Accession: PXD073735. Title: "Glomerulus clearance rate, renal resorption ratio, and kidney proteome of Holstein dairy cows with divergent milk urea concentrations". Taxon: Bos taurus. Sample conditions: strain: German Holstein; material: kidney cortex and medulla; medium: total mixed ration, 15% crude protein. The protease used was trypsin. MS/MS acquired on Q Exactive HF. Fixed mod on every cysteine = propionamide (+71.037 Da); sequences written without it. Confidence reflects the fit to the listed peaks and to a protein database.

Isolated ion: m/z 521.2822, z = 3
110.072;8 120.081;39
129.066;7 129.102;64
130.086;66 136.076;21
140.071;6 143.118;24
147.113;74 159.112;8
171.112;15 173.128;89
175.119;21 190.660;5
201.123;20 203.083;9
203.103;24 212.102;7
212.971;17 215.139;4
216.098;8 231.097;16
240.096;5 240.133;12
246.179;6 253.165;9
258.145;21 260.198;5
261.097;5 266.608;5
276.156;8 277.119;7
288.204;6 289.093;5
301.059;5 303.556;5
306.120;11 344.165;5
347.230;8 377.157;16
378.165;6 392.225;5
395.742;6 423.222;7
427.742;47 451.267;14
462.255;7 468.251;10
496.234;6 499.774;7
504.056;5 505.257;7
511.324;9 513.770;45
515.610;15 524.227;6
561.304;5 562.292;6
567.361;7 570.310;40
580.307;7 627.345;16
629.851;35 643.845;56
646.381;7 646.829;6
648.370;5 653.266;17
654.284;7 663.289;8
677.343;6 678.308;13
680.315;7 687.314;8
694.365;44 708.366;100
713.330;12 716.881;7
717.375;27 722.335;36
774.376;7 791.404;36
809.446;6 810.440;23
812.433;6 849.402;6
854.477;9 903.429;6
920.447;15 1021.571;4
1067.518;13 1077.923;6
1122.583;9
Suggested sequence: LRELDRNELFEK
Conf.: very strong
Elemental formula: C68H112N20O22; Calculated monoisotopic mass: 1560.8260 Da; Mass error: -0.8 ppm; Bonds covered: 7 of 11; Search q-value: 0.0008; Organism: Bos taurus; Residues the ladder does not order: L1-R2, E3-D5, N7-E8
Matched peaks:
b11²⁺: 708.37
y1: 147.11
y1-NH3: 130.09
y1-H2O: 129.10
b10²⁺: 643.85
b8²⁺: 513.77
b9²⁺: 570.31
Imm-F: 120.08
y2-H2O: 258.15
b5: 627.35
prec-NH3³⁺: 515.61
y7²⁺: 468.25
b2-NH3: 253.17
b9-NH3: 1122.58
y2: 276.16
b8-NH3²⁺: 505.26
y3: 423.22
y10²⁺: 646.83
b9-H2O²⁺: 561.30
b6²⁺: 392.23